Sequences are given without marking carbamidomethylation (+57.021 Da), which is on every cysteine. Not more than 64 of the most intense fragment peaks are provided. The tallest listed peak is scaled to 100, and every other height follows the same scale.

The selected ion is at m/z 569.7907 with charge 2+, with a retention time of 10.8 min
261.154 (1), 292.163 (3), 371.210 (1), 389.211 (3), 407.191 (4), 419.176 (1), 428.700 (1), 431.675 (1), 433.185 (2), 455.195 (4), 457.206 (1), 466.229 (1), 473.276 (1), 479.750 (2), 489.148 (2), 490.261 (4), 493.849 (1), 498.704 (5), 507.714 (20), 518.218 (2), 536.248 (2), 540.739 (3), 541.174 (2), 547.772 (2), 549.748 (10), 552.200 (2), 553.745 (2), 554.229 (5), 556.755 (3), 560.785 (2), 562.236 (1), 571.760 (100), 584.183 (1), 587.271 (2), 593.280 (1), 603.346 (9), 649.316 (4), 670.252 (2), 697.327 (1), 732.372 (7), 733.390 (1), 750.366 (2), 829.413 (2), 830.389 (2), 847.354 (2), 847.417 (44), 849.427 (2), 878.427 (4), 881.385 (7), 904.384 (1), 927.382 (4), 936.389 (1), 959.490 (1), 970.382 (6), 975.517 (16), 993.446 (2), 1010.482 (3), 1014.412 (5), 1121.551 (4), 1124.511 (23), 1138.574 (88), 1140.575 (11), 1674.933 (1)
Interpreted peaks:
y2 +NK 261.15
y3 +Q 389.21
y4 +T 490.26
y5 +L 603.35
y7 +DE 847.42
y8 +K 975.52
b2 +YK 292.16
b3 +D 407.19
b5 +EL 649.32
b6 +T 750.37
b7 +Q 878.43
y7-H2O 829.41
y7-NH3 830.39
y8-NH3 2+ 479.75
b4-H2O 518.22
parent-H2O 2+ 560.79
parent 1138.57
Candidates: {"YKDELTQNK": "confident"}
Mods: none; Chemical formula: C49H79N13O18; Mass error: +0.2 ppm; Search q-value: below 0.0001; Protein match: SSD domain-containing protein (SAMN05444388_111102, A0A1M5TET7); Location: 696-704; Species: Flavobacterium johnsoniae; Order not shown by the fragments: N8-K9

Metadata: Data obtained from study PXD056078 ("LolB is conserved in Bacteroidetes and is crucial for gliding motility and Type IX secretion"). Material from Flavobacterium johnsoniae was analysed. Proteins were subjected to digestion with trypsin. The instrument used was timsTOF Pro.